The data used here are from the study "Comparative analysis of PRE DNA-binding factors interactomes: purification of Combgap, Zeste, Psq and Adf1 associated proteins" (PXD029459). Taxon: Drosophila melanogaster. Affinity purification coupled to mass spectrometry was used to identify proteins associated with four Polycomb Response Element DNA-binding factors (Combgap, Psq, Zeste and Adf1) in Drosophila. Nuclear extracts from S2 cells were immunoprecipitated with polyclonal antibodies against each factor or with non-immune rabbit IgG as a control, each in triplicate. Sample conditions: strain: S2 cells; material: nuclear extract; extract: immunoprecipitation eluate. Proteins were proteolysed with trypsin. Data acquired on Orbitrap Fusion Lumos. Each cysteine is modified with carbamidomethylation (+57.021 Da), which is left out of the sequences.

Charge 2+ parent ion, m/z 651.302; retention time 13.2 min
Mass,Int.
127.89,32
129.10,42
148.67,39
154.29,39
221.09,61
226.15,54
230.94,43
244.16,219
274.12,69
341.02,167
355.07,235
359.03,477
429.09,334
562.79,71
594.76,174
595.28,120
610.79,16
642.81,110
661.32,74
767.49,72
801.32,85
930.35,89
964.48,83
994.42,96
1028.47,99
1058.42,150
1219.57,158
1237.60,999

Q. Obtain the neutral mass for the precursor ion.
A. Multiplying (m/z − 1.00728) by 2 gives a neutral mass of 1300.589 Da.

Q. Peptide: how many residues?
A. Number of residues: 10.

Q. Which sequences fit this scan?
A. ICQM(+15.99)HDEKPK
Posterior probability: 0.99

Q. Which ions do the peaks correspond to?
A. 244.16 = y2, 1028.47 = y8, 594.76 = y9(2+), 274.12 = b2, 801.32 = b6, 930.35 = b7, 1058.42 = b8, 129.10 = y1-H2O, 226.15 = y2-H2O, 964.48 = y8-CH4SO

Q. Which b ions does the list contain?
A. b2, b6, b7 and b8.

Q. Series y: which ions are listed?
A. y2, y8 and y9.

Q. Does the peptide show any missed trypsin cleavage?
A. No missed sites.

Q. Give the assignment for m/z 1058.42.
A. The ion b8 gives the peak at m/z 1058.42; it corresponds to the first 8 residues (ICQMHDEK), charge 1+.